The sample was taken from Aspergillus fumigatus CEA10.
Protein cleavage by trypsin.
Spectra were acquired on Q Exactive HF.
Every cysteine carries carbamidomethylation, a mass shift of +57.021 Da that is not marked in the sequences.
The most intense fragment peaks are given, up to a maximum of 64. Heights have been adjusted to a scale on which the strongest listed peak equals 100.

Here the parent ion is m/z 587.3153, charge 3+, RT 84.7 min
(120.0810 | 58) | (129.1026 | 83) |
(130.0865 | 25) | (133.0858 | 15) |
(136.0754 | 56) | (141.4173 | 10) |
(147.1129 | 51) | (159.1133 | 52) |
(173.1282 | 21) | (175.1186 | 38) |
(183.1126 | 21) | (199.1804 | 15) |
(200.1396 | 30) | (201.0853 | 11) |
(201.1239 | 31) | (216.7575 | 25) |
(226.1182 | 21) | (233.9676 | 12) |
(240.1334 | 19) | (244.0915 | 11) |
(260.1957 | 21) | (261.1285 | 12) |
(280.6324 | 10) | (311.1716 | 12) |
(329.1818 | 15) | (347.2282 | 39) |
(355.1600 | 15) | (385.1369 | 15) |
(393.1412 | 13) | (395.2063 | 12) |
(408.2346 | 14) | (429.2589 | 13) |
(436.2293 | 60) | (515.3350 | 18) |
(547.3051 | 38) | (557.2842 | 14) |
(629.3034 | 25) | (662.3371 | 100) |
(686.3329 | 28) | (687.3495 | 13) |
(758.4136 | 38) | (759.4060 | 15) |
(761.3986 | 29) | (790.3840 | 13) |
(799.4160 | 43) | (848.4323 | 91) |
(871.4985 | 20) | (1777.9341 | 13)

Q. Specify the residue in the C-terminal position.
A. Lysine (K)

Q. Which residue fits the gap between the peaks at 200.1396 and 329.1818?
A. Gap: 129.0422 | Match: glutamate (E) | Residue mass: 129.0426

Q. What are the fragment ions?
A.
147.1129,y1 +K
260.1957,y2 +L
347.2282,y3 +S
547.3051,y5 +AE
662.3371,y6 +D
761.3986,y7 +V
848.4323,y8 +S
200.1396,b2 +AK
329.1818,b3 +E
557.2842,b5 +VE
686.3329,b6 +E
799.4160,b7 +L
129.1026,y1-H2O
130.0865,y1-NH3
183.1126,b2-NH3
311.1716,b3-H2O
173.1282,int. LS-CO
201.0853,int. AE
201.1239,int. LS

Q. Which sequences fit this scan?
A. AKEVEELLSVDAESLK, confident